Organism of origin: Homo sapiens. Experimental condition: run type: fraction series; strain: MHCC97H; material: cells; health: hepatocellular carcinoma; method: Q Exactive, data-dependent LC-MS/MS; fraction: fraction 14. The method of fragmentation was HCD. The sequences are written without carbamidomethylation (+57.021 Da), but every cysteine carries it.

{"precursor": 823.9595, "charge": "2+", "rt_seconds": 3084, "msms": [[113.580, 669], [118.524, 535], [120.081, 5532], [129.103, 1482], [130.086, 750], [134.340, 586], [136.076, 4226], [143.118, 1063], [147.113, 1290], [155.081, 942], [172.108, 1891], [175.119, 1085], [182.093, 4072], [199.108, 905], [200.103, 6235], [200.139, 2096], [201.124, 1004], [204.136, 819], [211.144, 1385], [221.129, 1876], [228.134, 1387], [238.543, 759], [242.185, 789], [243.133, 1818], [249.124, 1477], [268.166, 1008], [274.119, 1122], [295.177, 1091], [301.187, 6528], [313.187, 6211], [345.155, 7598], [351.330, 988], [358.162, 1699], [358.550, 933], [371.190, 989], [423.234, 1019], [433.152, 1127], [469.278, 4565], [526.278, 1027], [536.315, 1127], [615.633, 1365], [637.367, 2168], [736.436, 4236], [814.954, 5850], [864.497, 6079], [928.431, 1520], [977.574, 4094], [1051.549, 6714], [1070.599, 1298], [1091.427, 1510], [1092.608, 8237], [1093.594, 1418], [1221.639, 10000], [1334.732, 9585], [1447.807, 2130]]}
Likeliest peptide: QAILEDIQVTLFTR
How sure: very strong
Alternative assignments: none
Modified residues: none | Chemical formula: C74H123N19O23 | Bonds covered: 11 of 13 | Protein match: Bifunctional glutamate/proline--tRNA ligase (EPRS1, P07814) | Protein positions: 1402-1415 | Taxon: Homo sapiens
Peak assignments: {"F immonium": 120.081, "a(2)": 172.108, "y(1)": 175.119, "b(2)-H2O": 182.093, "b(2)": 200.103, "internal QV-CO": 200.139, "internal VT": 201.124, "internal FT-CO": 221.129, "internal QV": 228.134, "internal LE": 243.133, "internal FT": 249.124, "b(3)-H2O": 295.177, "b(3)": 313.187, "internal LED": 358.162, "y(3)": 423.234, "y(4)": 536.315, "y(5)": 637.367, "y(6)": 736.436, "parent-H2O++": 814.954, "y(7)": 864.497, "y(8)": 977.574, "y(9)": 1092.608, "b(10)-H2O": 1093.594, "y(10)": 1221.639, "y(11)": 1334.732, "y(12)": 1447.807}